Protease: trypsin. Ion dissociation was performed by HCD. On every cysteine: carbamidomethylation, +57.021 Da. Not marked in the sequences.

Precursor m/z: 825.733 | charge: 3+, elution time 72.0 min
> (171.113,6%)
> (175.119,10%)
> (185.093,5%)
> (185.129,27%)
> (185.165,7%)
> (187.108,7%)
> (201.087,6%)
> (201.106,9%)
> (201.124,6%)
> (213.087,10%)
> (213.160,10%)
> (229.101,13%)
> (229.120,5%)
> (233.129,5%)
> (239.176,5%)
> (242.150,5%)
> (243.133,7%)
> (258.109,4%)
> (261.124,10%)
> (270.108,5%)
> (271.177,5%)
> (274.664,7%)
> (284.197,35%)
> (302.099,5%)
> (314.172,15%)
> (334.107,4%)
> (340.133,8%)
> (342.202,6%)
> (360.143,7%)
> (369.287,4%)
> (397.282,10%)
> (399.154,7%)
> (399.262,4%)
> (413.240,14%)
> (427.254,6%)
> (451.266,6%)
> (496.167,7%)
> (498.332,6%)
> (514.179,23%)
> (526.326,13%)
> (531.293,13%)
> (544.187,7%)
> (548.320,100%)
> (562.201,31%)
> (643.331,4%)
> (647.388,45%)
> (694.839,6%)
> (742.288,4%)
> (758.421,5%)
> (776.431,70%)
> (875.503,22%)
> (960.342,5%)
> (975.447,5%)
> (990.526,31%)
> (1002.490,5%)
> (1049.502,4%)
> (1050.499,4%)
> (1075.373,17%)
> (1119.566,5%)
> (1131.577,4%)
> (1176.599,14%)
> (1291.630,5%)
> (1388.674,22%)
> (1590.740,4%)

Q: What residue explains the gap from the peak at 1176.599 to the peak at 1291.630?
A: A gap of 115.031 fits aspartate (D), residue mass 115.027.

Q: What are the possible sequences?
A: ALVLEPMMSDPDGEDVEVPYIR
ID confidence: almost certain

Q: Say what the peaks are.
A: 548.320: y4, 776.431: y6, 647.388: y5, 284.197: b3, 990.526: y8, 562.201: PMMSD internal, 185.129: b2, 514.179: PDGED internal, 1388.674: y12, 875.503: y7, 1176.599: y10, 229.101: PM internal, 531.293: y4-NH3, 526.326: b5, 175.119: y1, 397.282: b4, 213.160: LV internal, 213.087: DP internal, 261.124: PY internal, 201.106: PM-CO internal, 243.133: LE internal, 185.165: LV-CO internal, 360.143: PMM internal, 399.154: PDGE internal, 274.664: y4^2+, 201.124: VE-CO internal, 342.202: VLE internal, 498.332: a5, 451.266: y3, 694.839: y12^2+, 1119.566: y9, 1291.630: y11, 233.129: PY-CO internal, 229.120: VE internal, 975.447: y17^2+, 758.421: y6-H2O, 302.099: DGE internal, 185.093: DP-CO internal, 270.108: PDG internal, 271.177: y2-NH3, 369.287: a4, 1590.740: y14, 334.107: MSD internal

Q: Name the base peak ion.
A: m/z 548.320 corresponds to y4, i.e. the last 4 residues (PYIR), charge 1+.

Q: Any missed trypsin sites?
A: No missed cleavages.